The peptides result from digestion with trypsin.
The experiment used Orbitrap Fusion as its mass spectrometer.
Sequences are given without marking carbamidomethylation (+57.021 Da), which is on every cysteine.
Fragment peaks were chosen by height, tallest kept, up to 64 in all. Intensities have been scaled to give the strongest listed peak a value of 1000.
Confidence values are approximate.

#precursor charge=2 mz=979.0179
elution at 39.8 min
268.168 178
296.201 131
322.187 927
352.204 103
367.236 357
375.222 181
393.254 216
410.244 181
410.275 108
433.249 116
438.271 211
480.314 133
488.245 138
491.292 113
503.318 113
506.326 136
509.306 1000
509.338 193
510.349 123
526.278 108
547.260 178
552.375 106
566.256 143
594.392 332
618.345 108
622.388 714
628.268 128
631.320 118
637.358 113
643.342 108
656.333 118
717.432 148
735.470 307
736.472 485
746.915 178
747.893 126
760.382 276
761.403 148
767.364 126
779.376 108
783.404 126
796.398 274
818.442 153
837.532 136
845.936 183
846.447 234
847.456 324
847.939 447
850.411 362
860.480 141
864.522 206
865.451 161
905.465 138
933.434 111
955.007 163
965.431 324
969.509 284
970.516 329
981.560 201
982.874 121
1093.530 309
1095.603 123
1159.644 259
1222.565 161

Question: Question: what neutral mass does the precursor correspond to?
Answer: A neutral mass of 1956.021 Da follows from (m/z − 1.00728) × 2.

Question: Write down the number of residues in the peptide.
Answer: Number of residues: 18.

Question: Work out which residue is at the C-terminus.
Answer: Arginine (R).

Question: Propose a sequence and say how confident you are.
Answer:
- GPIVAAILEKDNAVEDFR (near certain)

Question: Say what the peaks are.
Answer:
322.19  y2
566.26  y4
850.41  y7
965.43  y8
1093.53  y9
547.26  y9++
1222.57  y10
760.38  y13++
268.17  b3
367.24  b4
438.27  b5
509.31  b6
622.39  b7
735.47  b8
864.52  b9
818.44  b16++
491.29  b6-H2O
410.28  a5
594.39  a7
970.52  p-NH3++